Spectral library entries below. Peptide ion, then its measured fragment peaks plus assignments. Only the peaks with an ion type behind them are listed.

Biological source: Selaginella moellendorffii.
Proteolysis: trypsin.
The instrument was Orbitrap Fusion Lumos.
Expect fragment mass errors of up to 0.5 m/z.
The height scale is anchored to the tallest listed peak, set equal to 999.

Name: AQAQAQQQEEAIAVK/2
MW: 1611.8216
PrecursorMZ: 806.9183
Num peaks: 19
317.40 206 y3
630.63 201 y6
663.10 178 y12-H2O++
672.22 258 y12++
707.72 999 y13++
726.58 158 b7
759.66 275 y7
760.51 155 y7 isotope
798.37 558 precursor-H2O++
887.82 297 y8
1015.75 450 y9
1016.73 243 y9 isotope
1143.89 447 y10
1144.90 241 y10 isotope
1214.90 752 y11
1215.93 462 y11 isotope
1296.98 681 b12
1367.94 190 b13
1413.95 161 y13
How sure: high

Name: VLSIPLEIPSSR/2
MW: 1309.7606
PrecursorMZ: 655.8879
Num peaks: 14
282.30 82 b3-H2O
300.22 43 b3
395.31 176 b4-H2O
413.34 65 b4
446.36 107 y4
449.81 72 y8++
510.45 64 b5
559.50 45 y5
647.12 234 precursor-H2O++
734.60 60 b7-H2O
847.74 68 b8-H2O
898.68 999 y8
899.67 384 y8 isotope
1098.82 107 y10
How sure: high

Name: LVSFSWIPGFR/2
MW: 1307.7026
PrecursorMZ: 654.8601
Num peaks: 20
476.41 999 y4
477.51 199 y4 isotope
534.57 85 b5
549.05 172 y9++
589.46 329 y5
590.32 102 y5 isotope
645.78 400 precursor-H2O++
702.61 86 b6-H2O
720.47 242 b6
775.67 323 y6
776.62 107 y6 isotope
815.65 347 b7-H2O
816.72 106 b7-H2O isotope
833.65 429 b7
834.62 107 b7 isotope
862.68 382 y7
863.65 104 y7 isotope
1009.80 108 y8
1096.80 499 y9
1097.78 209 y9 isotope
How sure: high